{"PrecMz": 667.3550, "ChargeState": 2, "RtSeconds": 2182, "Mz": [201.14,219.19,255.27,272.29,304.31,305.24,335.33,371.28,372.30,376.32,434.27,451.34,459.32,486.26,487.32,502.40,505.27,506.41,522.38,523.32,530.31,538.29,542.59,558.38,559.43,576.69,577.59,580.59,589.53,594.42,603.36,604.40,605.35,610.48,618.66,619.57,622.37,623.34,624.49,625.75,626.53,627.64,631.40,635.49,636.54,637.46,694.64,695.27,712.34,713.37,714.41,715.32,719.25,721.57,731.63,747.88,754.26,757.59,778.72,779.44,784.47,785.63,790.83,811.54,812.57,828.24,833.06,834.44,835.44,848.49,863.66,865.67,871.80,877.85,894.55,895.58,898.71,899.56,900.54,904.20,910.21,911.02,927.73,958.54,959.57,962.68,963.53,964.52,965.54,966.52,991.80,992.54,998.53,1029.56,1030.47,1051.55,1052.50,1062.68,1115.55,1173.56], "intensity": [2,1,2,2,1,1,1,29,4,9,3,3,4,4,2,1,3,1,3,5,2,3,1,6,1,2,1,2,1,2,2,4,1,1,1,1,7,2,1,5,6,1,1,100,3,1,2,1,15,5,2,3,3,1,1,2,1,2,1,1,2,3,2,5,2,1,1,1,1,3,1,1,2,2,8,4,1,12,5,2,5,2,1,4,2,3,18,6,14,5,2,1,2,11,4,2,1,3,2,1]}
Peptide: (itraq8)-AM(ox)VPEDVPR, 0.99
Mass error: -4.5 ppm | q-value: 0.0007 | Observed mass: 1332.695 Da
Assignments:
371.28 y3
486.26 y4
712.34 y6
811.54 y7
958.54 y8
376.32 b1
523.32 b2
622.37 b3
848.49 b5
963.53 b6
1062.68 b7
505.27 b2-H2O
604.40 b3-H2O
594.42 a3
372.30 y3 iso1
487.32 y4 iso1
506.41 b2-H2O iso1
605.35 b3-H2O iso1
623.34 b3 iso1
713.37 y6 iso1
812.57 y7 iso1
959.57 y8 iso1
964.52 b6 iso1

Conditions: The sample originates from Rattus rattus. Sample conditions: material: INS-1E insulinoma cells; strain: INS-1E. The protease here was trypsin. Instrument = LTQ Orbitrap Velos; fragmentation = CID. Fragment masses are of low resolution, good to about 0.5 m/z.